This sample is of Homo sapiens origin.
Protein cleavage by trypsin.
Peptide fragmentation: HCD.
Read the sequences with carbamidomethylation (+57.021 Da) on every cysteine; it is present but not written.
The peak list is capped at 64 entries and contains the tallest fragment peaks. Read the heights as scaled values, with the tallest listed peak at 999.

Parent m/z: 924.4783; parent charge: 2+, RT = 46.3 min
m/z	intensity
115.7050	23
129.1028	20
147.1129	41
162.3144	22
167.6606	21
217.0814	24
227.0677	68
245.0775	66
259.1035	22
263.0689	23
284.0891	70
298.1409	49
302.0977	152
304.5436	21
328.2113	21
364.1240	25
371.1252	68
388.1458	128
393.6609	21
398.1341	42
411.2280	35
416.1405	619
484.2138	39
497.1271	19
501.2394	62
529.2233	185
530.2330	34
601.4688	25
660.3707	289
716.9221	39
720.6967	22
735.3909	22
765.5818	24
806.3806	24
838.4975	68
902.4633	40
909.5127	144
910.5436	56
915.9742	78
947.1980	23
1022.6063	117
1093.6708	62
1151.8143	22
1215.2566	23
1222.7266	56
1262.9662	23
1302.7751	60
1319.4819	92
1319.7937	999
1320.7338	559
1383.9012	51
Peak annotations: 129.1028: y1-H2O; 147.1129: y1; 217.0814: a2; 227.0677: b2-H2O; 245.0775: b2; 259.1035: int SGN; 284.0891: b3-H2O; 298.1409: int PEA; 302.0977: b3; 388.1458: a4; 398.1341: b4-H2O; 416.1405: b4; 529.2233: b5; 660.3707: y12++; 716.9221: y13++; 909.5127: y8; 915.9742: precursor-NH3++; 1022.6063: y9
Peptide matches:
1. (ac)-DSGNIPEAIASYRTALK: 90%
Molecular formula: C80H130N22O28
Monoisotopic mass: 1846.9425 Da
Share of listed intensity explained: 45%
Cleavages seen: 7 of 16
From protein: UDP-N-acetylglucosamine--peptide N-acetylglucosaminyltransferase 110 kDa subunit (OGT, O15294)
Observed mass: 1846.942 Da
Order taken from the database: D1-S2, P6-A8, A10-L16